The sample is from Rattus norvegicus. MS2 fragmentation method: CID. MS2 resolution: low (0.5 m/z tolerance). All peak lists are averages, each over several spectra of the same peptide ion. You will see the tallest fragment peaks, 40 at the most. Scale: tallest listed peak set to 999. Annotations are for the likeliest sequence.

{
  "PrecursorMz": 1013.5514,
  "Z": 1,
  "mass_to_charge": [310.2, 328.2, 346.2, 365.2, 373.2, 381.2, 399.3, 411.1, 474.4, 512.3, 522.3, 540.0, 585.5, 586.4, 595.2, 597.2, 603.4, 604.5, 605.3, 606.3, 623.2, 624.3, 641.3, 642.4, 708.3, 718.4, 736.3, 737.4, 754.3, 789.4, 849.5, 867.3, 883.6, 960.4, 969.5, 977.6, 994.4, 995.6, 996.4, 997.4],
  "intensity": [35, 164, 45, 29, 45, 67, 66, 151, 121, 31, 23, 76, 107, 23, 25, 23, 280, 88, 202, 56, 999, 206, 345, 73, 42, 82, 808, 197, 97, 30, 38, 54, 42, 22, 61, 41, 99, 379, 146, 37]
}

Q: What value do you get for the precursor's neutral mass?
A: Neutral mass = 1 × (m/z − 1.00728) = 1012.544 Da.

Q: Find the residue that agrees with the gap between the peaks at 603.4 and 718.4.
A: Observed difference: 115.0. Matching residue: aspartate (D). Residue mass: 115.0.

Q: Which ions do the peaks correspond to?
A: 474.4 -> y4 | 603.4 -> y5 | 718.4 -> y6 | 411.1 -> b4 | 641.3 -> b6 | 754.3 -> b7 | 585.5 -> y5-H2O | 623.2 -> b6-H2O | 736.3 -> b7-H2O | 995.6 -> prec-H2O | 586.4 -> y5-H2O M+1 | 604.5 -> y5 M+1 | 624.3 -> b6-H2O M+1 | 642.4 -> b6 M+1 | 737.4 -> b7-H2O M+1

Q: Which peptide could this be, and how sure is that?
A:
#1 Q[Gln->pyro-Glu]LADETLLK 0.99

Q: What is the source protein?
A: Lamin-B1 (Lmnb1, P70615), residues 183 to 191.